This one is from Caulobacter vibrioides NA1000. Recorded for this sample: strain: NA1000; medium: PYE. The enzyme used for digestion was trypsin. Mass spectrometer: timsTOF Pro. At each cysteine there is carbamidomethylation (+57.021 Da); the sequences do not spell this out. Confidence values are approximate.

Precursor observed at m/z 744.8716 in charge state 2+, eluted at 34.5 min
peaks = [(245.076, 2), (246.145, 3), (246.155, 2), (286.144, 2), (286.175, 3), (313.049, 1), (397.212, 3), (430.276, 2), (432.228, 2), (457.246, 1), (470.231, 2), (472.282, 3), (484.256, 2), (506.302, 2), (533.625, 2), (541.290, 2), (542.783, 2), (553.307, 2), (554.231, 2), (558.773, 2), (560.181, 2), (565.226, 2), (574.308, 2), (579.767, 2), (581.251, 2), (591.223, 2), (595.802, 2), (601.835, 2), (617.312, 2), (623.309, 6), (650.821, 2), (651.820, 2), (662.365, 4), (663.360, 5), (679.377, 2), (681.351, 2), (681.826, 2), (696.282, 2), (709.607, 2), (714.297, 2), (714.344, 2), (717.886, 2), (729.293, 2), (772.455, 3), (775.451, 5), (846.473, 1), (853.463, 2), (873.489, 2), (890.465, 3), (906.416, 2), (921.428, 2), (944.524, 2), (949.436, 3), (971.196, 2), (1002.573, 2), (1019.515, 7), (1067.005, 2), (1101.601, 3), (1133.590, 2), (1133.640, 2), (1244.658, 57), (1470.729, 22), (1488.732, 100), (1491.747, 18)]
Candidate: EDPKEDLMTAIAR
Estimated probability: 99%
Molecular formula: C62H105N17O23S
Theoretical neutral mass: 1487.7290 Da
Share of listed intensity explained: 58%
Cleavages seen: 8 of 12
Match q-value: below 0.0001
From protein: Cytochrome P450 CypX (CCNA_00995, A0A0H3C733)
Position in protein: 249-261
Species: Caulobacter vibrioides
Neutral mass: 1487.729 Da
Residues whose order the peaks leave open: E1-D2, M8-T9, A10-I11, A12-R13
Peaks accounted for: b2 at 245.076 | y2 at 246.155 | int(TAI) at 286.175 | y4 at 430.276 | b4 at 470.231 | y10^2 at 574.308 | b5-H2O at 581.251 | y6 at 662.365 | b6-H2O at 696.282 | b6 at 714.297 | int(PKEDLM) at 714.344 | y7 at 775.451 | y8 at 890.465 | y9 at 1019.515 | y11 at 1244.658 | p at 1488.732